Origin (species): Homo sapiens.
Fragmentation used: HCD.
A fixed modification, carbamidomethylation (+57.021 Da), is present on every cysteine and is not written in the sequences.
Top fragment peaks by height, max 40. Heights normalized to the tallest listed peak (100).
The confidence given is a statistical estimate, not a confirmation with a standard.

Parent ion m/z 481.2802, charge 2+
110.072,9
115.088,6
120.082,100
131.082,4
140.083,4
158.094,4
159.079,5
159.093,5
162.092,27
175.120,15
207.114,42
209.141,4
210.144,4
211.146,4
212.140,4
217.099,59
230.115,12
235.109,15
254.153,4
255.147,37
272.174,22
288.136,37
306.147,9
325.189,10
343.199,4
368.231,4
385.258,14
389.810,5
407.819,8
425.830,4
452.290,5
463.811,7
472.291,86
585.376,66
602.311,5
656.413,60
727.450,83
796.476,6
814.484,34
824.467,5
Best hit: FSAALSLPR
Match probability: 99%
Other contenders: none
Cleavages seen: 8 of 8
Protein match: EMILIN-1 (EMILIN1, Q9Y6C2)
Observed mass: 960.546 Da
Ions assigned: y1 at 175.120, y2 at 272.174, y3 at 385.258, y4 at 472.291, y5 at 585.376, y6 at 656.413, y7 at 727.450, y8 at 814.484, b2 at 235.109, b3 at 306.147, y1-NH3 at 158.094, y2-NH3 at 255.147, y3-NH3 at 368.231, y8-H2O at 796.476, b2-H2O at 217.099, b3-H2O at 288.136, a2 at 207.114, int LP at 211.146, int SAA at 230.115, int SAAL at 343.199, imm(F) at 120.082